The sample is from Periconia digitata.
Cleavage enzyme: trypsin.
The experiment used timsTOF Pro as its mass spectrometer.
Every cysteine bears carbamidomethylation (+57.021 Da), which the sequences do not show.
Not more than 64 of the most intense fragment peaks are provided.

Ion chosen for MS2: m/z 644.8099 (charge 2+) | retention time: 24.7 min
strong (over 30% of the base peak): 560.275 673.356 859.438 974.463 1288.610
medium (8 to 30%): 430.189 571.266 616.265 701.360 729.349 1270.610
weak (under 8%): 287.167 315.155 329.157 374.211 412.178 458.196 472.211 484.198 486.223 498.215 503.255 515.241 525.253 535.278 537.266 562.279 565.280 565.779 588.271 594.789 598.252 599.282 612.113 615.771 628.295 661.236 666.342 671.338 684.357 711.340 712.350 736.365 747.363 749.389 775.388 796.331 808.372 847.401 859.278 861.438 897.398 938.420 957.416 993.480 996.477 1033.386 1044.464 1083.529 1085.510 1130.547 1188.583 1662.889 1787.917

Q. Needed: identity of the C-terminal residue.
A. Arginine [R].

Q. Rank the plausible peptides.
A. TGGVDWIGEQAR, high, 99%

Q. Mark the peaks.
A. y3 = 374.211, b5-H2O = 412.178, b5 = 430.189, internal-GVDW = 458.196, internal-DWIG = 472.211, y4-NH3 = 486.223, y4 = 503.255, y9++ = 537.266, y5 = 560.275, y10++ = 565.779, a6 = 588.271, b6-H2O = 598.252, b6 = 616.265, y6 = 673.356, a7 = 701.360, b7-H2O = 711.340, b7 = 729.349, y7 = 859.438, b9-H2O = 897.398, y8 = 974.463, y10 = 1130.547, precursor = 1288.610